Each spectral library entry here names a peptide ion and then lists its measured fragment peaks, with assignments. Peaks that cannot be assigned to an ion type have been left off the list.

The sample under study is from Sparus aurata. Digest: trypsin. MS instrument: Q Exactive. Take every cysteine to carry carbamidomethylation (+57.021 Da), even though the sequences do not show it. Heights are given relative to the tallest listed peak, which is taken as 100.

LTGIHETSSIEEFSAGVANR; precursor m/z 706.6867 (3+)
173.1273 14 int SI-28
175.1180 31 y1
187.1427 9 a2
197.1271 9 b2-18
201.1216 11 int SI
215.1378 16 b2
241.0799 10 int EE-18
243.1321 9 int IE
259.0903 15 int EE
272.1336 10 y2-17
289.1599 10 y2
360.1969 27 y3
459.2649 15 y4
516.2859 100 y5
587.3216 52 y6
674.3534 80 y7
752.3839 15 b7
821.4202 39 y8
908.4435 23 b9-18
926.4499 23 b9
950.4644 22 y9
1021.5259 21 b10-18
1039.5387 14 b10
1079.5017 12 y10
1168.5809 19 b11
1297.6187 22 b12
Chance of being right: 99%